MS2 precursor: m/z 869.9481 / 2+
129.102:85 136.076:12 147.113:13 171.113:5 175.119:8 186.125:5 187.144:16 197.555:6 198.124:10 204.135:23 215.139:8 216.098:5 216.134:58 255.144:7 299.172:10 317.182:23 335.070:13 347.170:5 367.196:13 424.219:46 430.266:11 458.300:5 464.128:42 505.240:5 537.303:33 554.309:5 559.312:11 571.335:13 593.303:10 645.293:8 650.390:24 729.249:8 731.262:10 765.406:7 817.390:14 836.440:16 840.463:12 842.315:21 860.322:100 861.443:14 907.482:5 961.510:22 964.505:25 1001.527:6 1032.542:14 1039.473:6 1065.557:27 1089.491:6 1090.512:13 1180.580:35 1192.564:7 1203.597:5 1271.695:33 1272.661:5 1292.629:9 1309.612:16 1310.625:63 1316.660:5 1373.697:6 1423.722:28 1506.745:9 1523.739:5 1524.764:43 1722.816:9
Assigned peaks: {"147.113": "y1 +K", "204.135": "y2 +G", "367.196": "y3 +Y", "424.219": "y4 +G", "537.303": "y5 +L", "650.390": "y6 +I", "765.406": "y7 +D", "836.440": "y8 +A", "907.482": "y9 +A", "964.505": "y10 +G", "1065.557": "y11 +T", "1180.580": "y12 +D", "1309.612": "y13 +E", "1523.739": "y15 +TI", "216.134": "b2 +SK", "317.182": "b3 +T", "430.266": "b4 +I", "559.312": "b5 +E", "1089.491": "b11", "129.102": "y1-H2O", "186.125": "y2-H2O", "1506.745": "y15-NH3", "198.124": "b2-H2O", "299.172": "b3-H2O", "861.443": "parent-NH3++", "136.076": "imm(Y)"}
Interpretation: SKTIEDTGAADILGYGK, confident
Chemical formula: C75H123N19O28
Calculated monoisotopic mass: 1737.8785 Da
Precursor error: +1.8 ppm
Bond coverage: 15 of 16
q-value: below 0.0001
Protein: Peptidase A1 domain-containing protein (SMACR_03889, A0A8S8ZQ20)
Protein positions: 136-152
Taxon: Sordaria macrospora
Neutral mass: 1737.882 Da
Order taken from the database: S1-K2

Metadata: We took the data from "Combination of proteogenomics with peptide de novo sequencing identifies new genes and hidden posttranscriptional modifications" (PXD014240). The sample was prepared from Sordaria macrospora. Conditions of this sample: strain: R19027 (wild type); genotype: wild type; genome: PRJNA391581; material: mycelium; time: 7 days; medium: BMM liquid medium; method: trypsin digestion, pH 8. For digestion, trypsin was used.